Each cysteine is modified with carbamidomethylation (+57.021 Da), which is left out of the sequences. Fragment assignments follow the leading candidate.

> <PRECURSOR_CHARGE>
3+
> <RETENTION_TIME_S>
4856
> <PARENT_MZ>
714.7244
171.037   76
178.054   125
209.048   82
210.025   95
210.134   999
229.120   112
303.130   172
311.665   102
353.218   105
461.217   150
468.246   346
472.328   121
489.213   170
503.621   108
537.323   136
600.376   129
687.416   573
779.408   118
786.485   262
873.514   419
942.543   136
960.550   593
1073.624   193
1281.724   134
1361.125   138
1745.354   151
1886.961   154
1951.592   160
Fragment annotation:
- 472.328: y(4)
- 600.376: y(5) +Q
- 687.416: y(6) +S
- 786.485: y(7) +V
- 873.514: y(8) +S
- 960.550: y(9) +S
- 1073.624: y(10) +L
- 537.323: y(10)++
- 303.130: b(3) +TSN
- 489.213: b(4) +W
- 942.543: y(9)-H2O
- 461.217: a(4)
- 229.120: ID internal
- 353.218: PAAI internal
- 468.246: PAAID internal
Match: TSNWPAAIDILSSVSQALLR, 90%
PTMs: none | Theoretical neutral mass: 2141.1481 Da | Precursor error: +1.5 ppm | Share of listed intensity explained: 60% | Bond coverage: 9 of 19 | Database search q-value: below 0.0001 | Organism: Gibberella zeae | Precursor neutral mass: 2141.151 Da

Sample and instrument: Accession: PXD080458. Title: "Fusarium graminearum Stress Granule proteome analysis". The sample under study is from Fusarium graminearum. Conditions of this sample: extract: stress granule-enriched fraction. Digested with trypsin. The instrument was Q Exactive.